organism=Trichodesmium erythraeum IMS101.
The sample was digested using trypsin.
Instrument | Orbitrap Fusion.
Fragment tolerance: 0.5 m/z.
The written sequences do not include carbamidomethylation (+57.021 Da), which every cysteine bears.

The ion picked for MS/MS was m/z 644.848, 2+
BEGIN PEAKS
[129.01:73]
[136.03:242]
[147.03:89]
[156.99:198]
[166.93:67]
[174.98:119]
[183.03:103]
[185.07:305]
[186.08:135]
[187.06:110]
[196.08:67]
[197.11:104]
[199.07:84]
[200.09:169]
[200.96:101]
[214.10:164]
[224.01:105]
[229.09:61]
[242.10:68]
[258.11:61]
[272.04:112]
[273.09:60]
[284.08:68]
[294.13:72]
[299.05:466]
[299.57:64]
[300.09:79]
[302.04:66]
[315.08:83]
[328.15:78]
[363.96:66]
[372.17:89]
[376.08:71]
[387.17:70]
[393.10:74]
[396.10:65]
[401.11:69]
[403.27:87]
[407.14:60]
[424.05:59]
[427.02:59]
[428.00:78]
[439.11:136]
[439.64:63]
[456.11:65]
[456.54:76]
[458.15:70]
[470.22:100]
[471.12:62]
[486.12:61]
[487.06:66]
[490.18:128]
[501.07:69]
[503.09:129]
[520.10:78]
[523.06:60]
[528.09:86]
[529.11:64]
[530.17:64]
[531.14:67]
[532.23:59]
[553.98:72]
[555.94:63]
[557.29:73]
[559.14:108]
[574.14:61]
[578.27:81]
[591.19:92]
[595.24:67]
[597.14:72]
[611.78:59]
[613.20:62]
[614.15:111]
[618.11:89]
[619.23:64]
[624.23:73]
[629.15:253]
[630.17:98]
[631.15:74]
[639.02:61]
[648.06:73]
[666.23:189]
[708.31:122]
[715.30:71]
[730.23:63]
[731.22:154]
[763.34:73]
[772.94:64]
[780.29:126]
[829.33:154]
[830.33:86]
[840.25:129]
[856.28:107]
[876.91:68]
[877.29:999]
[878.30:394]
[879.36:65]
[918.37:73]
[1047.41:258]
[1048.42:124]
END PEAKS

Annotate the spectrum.
y_1 147.03
y_4 503.09
y_5 666.23
y_6 780.29
y_7 877.29
y_7 2+ 439.11
b_2 185.07
b_3 299.05
y_1-H2O 129.01
y_2-H2O 242.10
y_4-NH3 486.12
y_6-NH3 763.34
b_2-H2O 166.93
a_2 156.99
a_6 595.24
imm. Y 136.03
y_7 13C 878.30

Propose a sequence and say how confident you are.
IANLPNYDQLK (almost certain)

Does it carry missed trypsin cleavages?
Missed sites: 0.

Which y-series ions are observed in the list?
y1, y4, y5, y6 and y7.

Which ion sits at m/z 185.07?
The annotation at m/z 185.07 is b_2, which stands for the first 2 residues (IA), charge 1+.